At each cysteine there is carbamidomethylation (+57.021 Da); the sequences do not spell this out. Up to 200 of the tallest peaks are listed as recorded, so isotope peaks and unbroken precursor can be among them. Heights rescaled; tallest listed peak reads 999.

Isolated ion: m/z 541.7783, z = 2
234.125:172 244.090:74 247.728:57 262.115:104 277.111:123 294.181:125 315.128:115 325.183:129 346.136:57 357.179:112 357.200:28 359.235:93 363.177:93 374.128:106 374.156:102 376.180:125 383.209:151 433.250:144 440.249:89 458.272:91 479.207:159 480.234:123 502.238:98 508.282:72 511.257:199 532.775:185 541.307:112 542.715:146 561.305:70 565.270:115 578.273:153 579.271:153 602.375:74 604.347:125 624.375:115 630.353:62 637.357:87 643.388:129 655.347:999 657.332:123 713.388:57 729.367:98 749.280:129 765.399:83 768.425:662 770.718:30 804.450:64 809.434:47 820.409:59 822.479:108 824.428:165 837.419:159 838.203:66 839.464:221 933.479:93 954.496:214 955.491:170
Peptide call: GADALFDVFK (prob. 99%)
PTMs: none
Molecular formula: C51H75N11O15
Mass error: -2.2 ppm
Intensity explained: 36%
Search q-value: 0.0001
From protein: TPM domain-containing protein (SAMN05444388_113104, A0A1M5UDL9)
Protein positions: 163-172
Residues the ladder does not order: G1-A2, D7-V8, F9-K10
Fragment ions: 294.181 (y2), 508.282 (y4), 655.347 (y5), 768.425 (y6), 839.464 (y7), 954.496 (y8), 244.090 (b3), 315.128 (b4), 532.775 (p-H2O 2+), 955.491 (y8 13C)

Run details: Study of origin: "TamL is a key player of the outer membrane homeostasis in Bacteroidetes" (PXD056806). The analysed material came from Flavobacterium johnsoniae. Sample details: medium: CYE medium. For digestion, trypsin was used. Data were collected on timsTOF Pro.